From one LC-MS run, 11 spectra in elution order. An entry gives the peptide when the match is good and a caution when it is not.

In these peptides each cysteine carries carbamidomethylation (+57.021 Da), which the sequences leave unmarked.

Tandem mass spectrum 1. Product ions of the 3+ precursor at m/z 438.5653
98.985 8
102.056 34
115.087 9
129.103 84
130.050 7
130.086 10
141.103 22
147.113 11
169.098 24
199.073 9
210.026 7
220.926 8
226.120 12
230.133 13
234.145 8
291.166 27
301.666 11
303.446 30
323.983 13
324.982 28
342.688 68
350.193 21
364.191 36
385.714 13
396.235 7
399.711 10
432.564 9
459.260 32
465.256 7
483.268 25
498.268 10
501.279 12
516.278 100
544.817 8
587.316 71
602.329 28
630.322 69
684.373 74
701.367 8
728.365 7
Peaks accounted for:
147.113 y1
234.145 y2
291.166 y3
459.260 y5
230.133 y5++
516.278 y6
587.316 y7
684.373 y8
342.688 y8++
501.279 b4
630.322 b5
364.191 b6++
399.711 b7++
129.103 y1-H2O
130.086 y1-NH3
498.268 y6-H2O
483.268 b4-H2O
602.329 a5
432.564 prec-H2O+++
141.103 int(PA-CO)
169.098 int(PA)
226.120 int(PAG)
102.056 immonium E
Call: RKSEEPAGPAGSK (confidence 99%)
Mods: none | Chemical formula: C54H92N18O20 | Species: Drosophila virilis | Precursor neutral mass: 1312.674 Da | Residues the ladder does not order: R1-E4, P9-A10

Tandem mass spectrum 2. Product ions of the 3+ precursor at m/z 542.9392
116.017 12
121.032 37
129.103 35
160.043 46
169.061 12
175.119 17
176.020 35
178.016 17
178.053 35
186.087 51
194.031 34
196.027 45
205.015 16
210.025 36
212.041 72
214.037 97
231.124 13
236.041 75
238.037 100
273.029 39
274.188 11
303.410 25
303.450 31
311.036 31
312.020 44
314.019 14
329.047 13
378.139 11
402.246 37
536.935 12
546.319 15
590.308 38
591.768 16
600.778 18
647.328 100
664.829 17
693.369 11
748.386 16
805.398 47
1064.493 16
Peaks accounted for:
175.119 y1
274.188 y2
402.246 y3
590.308 y5
647.328 y6
748.386 y7
805.398 y8
600.778 y11++
664.829 y12++
186.087 b2
693.369 b6
591.768 y11-H2O++
169.061 b2-NH3
546.319 b5-H2O
536.935 prec-H2O+++
Call: ANIKHEEGTGGMQVR (confidence 99%)
Mods: none | Chemical formula: C66H111N23O23S | Precursor neutral mass: 1625.796 Da | Residues the ladder does not order: A1-N2, H5-E6, G11-M12

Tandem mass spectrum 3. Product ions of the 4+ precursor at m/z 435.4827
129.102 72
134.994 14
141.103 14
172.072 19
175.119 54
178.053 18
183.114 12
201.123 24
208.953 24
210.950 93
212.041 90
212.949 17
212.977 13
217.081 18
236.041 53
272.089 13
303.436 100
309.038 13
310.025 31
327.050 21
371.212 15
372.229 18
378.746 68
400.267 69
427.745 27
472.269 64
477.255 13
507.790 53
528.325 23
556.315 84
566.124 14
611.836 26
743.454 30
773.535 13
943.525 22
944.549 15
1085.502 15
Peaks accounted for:
175.119 y1
400.267 y3
528.325 y4
743.454 y6
372.229 y6++
943.525 y8
472.269 y8++
507.790 y9++
556.315 y10++
371.212 y10+++
427.745 y7-H2O++
611.836 y11-H2O++
Call: LNGVDEPAAESKQPKR (confidence 90%)
Mods: none | Chemical formula: C73H123N23O26 | Species: Drosophila virilis | Precursor neutral mass: 1737.902 Da | Residues the ladder does not order: L1-E6, A9-E10, S11-K12, P14-K15

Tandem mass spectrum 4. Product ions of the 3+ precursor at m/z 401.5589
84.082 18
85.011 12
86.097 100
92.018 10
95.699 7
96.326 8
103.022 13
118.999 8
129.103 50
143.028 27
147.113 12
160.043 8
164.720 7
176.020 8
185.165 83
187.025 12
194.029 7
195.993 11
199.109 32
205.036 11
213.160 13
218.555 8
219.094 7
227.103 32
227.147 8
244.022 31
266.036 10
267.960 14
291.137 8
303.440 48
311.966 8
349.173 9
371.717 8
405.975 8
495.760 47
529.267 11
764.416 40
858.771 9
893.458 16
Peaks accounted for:
147.113 y1
349.173 y3
764.416 y7
893.458 y8
495.760 y9++
213.160 b2
129.103 y1-H2O
185.165 a2
199.109 int(PE-CO)
227.103 int(PE)
84.082 immonium K-NH3
86.097 immonium L/I
Call: VLPESSIKSDK (confidence 99%)
Mods: none | Chemical formula: C52H91N13O19 | Species: Drosophila virilis | Precursor neutral mass: 1201.655 Da | Residues the ladder does not order: V1-L2, S5-K8, S9-D10

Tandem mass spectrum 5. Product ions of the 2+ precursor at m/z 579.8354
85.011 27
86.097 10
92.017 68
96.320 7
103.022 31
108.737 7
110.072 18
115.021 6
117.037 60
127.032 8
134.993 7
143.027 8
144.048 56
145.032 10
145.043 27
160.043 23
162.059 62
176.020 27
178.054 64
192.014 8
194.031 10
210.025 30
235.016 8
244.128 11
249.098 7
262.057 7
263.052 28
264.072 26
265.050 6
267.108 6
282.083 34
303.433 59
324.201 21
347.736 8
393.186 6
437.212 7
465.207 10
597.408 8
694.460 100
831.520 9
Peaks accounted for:
597.408 y5
694.460 y6
347.736 y6++
831.520 y7
465.207 b4
437.212 a4
86.097 immonium L/I
110.072 immonium H
Call: TPEHPPIVLR (confidence 90%)
Mods: none | Chemical formula: C53H87N15O14 | Species: Drosophila virilis | Precursor neutral mass: 1157.656 Da | Residues the ladder does not order: T1-E3, P6-R10

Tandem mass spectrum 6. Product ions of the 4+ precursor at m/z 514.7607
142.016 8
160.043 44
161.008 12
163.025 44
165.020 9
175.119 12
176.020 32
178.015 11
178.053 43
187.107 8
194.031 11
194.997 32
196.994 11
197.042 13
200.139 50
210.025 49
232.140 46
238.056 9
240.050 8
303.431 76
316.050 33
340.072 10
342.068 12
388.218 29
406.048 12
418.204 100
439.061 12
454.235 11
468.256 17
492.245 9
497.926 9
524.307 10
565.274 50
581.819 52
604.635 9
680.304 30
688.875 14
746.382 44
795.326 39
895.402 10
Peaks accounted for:
175.119 y1
232.140 y2
418.204 y4
565.274 y5
680.304 y6
795.326 y7
524.307 b9++
581.819 b10++
388.218 b10+++
688.875 b12++
746.382 b13++
497.926 b13+++
200.139 a2
Call: NLKGLRVEHDVDDFGEGR (confidence 90%)
Mods: none | Chemical formula: C87H138N28O30 | Species: Drosophila virilis | Precursor neutral mass: 2055.014 Da | Residues the ladder does not order: N1-H9, G15-E16

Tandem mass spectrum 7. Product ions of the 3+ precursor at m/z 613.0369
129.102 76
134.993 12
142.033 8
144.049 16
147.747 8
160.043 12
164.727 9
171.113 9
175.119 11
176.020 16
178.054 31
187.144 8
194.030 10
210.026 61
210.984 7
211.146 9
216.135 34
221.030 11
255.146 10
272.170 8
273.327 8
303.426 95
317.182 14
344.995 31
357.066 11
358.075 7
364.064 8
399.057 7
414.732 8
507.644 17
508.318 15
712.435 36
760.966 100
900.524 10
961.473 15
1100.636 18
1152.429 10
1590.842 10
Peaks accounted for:
175.119 y1
900.524 y7
1100.636 y9
712.435 y12++
760.966 y13++
507.644 y13+++
216.135 b2
317.182 b3
Call: SKTPPLLTVQQIKVER (confidence 90%)
Mods: none | Chemical formula: C82H145N23O24 | Species: Drosophila virilis | Precursor neutral mass: 1836.089 Da | Residues the ladder does not order: S1-K2, P5-L7, T8-V9, Q10-E15

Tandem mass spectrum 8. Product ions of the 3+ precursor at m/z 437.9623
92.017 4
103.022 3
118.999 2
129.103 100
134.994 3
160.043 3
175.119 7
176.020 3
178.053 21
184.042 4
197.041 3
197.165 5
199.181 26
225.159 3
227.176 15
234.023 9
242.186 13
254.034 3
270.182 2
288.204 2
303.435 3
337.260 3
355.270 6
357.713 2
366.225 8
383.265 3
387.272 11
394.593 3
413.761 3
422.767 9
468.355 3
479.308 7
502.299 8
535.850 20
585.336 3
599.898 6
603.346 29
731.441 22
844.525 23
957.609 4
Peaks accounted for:
175.119 y1
288.204 y2
387.272 y3
502.299 y4
603.346 y5
731.441 y6
366.225 y6++
844.525 y7
422.767 y7++
957.609 y8
479.308 y8++
535.850 y9++
599.898 y10++
242.186 b2
355.270 b3
468.355 b4
585.336 y5-H2O
357.713 y6-NH3++
413.761 y7-H2O++
225.159 b2-NH3
337.260 b3-H2O
199.181 int(LI-CO)
227.176 int(LI)
Call: LKLIIKTDVIR (confidence 99%)
Mods: none | Chemical formula: C61H114N16O15 | Species: Drosophila virilis | Precursor neutral mass: 1310.865 Da | Residues the ladder does not order: none

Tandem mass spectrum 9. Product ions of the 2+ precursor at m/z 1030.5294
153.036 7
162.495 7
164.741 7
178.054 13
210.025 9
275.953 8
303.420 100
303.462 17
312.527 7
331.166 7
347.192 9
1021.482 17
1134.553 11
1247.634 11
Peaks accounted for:
347.192 y3
1021.482 y10
1134.553 y11
1247.634 y12
Call: TLQNQLDLLTDSNASVAEK (confidence 60%)
Precursor neutral mass: 2059.044 Da

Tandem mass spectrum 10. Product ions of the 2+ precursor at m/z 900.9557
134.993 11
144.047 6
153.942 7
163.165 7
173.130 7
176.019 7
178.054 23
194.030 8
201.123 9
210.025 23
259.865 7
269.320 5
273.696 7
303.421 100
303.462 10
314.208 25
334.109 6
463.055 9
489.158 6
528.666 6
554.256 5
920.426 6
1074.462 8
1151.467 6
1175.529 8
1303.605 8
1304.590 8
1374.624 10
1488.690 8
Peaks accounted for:
554.256 y4
1074.462 y8
1175.529 y9
1303.605 y10
1374.624 y11
201.123 b2
314.208 b3
173.130 a2
Call: SLLLAQTEEYVEYSR (confidence 99%)
Mods: none | Chemical formula: C80H125N19O28 | Species: Drosophila virilis | Precursor neutral mass: 1799.897 Da | Residues the ladder does not order: S1-L2, E8-V11, E12-R15

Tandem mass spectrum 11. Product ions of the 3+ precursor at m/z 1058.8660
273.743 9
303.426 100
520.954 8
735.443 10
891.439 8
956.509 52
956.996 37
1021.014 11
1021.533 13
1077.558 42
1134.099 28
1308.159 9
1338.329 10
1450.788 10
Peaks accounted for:
1021.014 y18++
1077.558 y19++
1134.099 y20++
1308.159 y23++
Call: MLNSNSNFIIEPSYSICAGLIDGRLSFR (confidence 60%)
Precursor neutral mass: 3173.576 Da

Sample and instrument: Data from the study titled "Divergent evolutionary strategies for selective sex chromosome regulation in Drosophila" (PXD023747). Species: Drosophila virilis. The study asks how the dosage compensation complex selects X-chromosome binding sites in Drosophila virilis compared with D. melanogaster. FLAG-tagged virilis MSL2 was affinity-purified and its interacting proteins identified by label-free mass spectrometry against FLAG-only control pull-downs, with 4 biological replicates each. Recorded for this sample: treatment: FLAG-only control pull-down; extract: anti-FLAG affinity purification, on-bead tryptic digest. Digestion: trypsin. Instrument: Q Exactive HF (fragmentation by HCD).